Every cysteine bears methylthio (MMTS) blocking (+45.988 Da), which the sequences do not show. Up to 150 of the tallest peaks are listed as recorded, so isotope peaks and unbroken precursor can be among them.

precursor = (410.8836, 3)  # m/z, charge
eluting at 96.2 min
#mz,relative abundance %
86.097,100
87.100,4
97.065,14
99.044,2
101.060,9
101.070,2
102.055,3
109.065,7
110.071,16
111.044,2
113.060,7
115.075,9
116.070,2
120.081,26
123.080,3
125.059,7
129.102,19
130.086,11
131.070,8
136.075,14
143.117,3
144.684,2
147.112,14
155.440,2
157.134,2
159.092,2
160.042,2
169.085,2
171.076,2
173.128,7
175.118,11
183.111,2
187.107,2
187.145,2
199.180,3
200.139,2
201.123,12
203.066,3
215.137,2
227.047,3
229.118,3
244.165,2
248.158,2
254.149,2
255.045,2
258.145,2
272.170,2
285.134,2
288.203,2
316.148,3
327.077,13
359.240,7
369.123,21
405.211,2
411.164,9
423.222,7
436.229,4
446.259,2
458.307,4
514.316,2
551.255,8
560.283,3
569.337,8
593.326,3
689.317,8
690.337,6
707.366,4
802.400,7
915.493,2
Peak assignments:
* 147.112 = y1 +K
* 423.222 = y3 +FE
* 560.283 = y4 +H
* 689.317 = y5 +E
* 802.400 = y6 +I
* 915.493 = y7 +L
* 201.123 = b2 +LS
* 316.148 = b3 +D
* 129.102 = y1-H2O
* 130.086 = y1-NH3
* 258.145 = y2-H2O
* 183.111 = b2-H2O
* 173.128 = a2
* 405.211 = parent-NH3^3
* 203.066 = int. SD
* 229.118 = int. DL
* 285.134 = int. HF
* 86.097 = imm(L/I)
* 102.055 = imm(E)
* 110.071 = imm(H)
* 120.081 = imm(F)
* 87.100 = imm(L/I) M+1
Best hit: LSDLIEHFEK
Confidence: 0.99
Calculated monoisotopic mass: 1229.6292 Da
Matched intensity: 53%
Backbone bonds with an ion: 7 of 9
Taxon: Saccharomyces cerevisiae
Measured neutral mass: 1229.629 Da
Residues whose order the peaks leave open: L1-S2, F8-E9

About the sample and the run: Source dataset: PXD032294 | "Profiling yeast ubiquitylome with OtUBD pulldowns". Source species: Saccharomyces cerevisiae. Experimental condition: material: whole cell lysate, affinity pulldown eluate; medium: YPD; time: mid-exponential phase. The digesting enzyme was trypsin. Run on Q Exactive.